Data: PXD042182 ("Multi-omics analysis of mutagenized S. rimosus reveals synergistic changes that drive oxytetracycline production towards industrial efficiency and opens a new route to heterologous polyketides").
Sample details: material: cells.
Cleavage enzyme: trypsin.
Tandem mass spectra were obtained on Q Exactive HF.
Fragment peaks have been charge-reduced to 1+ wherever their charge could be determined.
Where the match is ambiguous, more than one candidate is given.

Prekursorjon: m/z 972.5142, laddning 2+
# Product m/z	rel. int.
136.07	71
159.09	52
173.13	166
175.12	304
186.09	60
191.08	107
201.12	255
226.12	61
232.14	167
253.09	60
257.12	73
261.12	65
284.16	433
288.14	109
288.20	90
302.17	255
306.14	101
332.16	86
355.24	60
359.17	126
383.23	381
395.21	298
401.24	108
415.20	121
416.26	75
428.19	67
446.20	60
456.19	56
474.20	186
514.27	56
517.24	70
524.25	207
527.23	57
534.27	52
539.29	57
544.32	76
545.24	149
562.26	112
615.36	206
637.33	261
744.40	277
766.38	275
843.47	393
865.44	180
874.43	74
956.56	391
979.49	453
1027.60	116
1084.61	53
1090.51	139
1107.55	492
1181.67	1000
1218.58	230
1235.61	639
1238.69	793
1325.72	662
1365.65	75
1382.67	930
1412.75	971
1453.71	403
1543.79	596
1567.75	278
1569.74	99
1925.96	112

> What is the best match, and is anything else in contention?
SLTVMSSGPGAIVEAQQIR [99%]

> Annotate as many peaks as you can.
175.12 -> y1; 288.20 -> y2; 416.26 -> y3; 544.32 -> y4; 615.36 -> y5; 744.40 -> y6; 843.47 -> y7; 956.56 -> y8; 1027.60 -> y9; 1084.61 -> y10; 1181.67 -> y11; 1238.69 -> y12; 1325.72 -> y13; 1412.75 -> y14; 1543.79 -> y15; 201.12 -> b2; 302.17 -> b3; 401.24 -> b4; 284.16 -> b3-H2O; 383.23 -> b4-H2O; 514.27 -> b5-H2O; 173.13 -> a2; 226.12 -> int PGA; 257.12 -> int QQ

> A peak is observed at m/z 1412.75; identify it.
Ion: y14. m/z: 1412.75. Corresponds to the last 14 residues (SSGPGAIVEAQQIR), charge 1+.

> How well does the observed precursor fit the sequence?
Against the calculated m/z of 972.5146, the error is -0.4 ppm.

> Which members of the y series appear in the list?
y1, y2, y3, y4, y5, y6, y7, y8, y9, y10, y11, y12, y13, y14 and y15.

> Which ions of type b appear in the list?
b2, b3 and b4.